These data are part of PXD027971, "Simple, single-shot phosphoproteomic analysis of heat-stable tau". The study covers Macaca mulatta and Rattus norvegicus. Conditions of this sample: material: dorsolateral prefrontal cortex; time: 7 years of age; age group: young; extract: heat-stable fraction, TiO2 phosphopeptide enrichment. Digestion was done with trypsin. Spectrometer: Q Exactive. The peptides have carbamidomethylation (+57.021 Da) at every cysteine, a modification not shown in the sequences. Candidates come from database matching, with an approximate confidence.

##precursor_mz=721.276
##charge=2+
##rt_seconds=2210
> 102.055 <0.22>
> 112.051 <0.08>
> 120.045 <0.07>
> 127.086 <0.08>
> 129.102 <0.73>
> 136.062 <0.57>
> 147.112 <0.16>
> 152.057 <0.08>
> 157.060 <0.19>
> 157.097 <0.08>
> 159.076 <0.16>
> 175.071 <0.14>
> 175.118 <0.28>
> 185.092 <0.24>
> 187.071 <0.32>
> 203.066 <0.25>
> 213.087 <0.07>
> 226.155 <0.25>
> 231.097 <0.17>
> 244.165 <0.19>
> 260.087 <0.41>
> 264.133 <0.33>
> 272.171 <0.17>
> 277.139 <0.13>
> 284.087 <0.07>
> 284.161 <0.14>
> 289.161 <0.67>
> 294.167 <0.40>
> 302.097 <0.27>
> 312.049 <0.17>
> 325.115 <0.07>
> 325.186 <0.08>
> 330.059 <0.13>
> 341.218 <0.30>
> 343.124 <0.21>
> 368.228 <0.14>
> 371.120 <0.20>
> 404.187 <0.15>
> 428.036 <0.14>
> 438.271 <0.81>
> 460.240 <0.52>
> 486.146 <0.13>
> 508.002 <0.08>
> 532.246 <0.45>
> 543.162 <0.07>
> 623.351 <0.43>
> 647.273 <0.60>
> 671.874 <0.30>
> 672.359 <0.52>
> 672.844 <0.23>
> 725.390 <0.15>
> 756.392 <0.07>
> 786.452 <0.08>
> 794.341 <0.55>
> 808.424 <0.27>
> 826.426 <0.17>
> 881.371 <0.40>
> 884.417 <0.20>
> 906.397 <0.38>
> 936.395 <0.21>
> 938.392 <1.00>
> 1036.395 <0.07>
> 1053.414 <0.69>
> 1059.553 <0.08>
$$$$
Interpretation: SDGEDGSFDQDNR, probability 0.99
Molecular formula: C55H80N18O28 | Share of listed intensity explained: 39% | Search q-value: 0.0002 | Protein: Actin binding LIM protein family member 2 (ABLIM2, A0A1D5Q133) | Residues: 556-568 | Protein's organism: Macaca mulatta | Residues whose order the peaks leave open: S1-D2
Annotation: {"175.12": "y1", "289.16": "y2", "404.19": "y3", "532.25": "y4", "647.27": "y5", "794.34": "y6", "881.37": "y7", "938.39": "y8", "1053.41": "y9", "203.07": "b2", "260.09": "b3", "1036.40": "y9-NH3", "371.12": "b4-H2O", "486.15": "b5-H2O", "543.16": "b6-H2O", "175.07": "a2", "284.09": "internal DGE-H2O", "302.10": "internal DGE", "102.06": "immonium E"}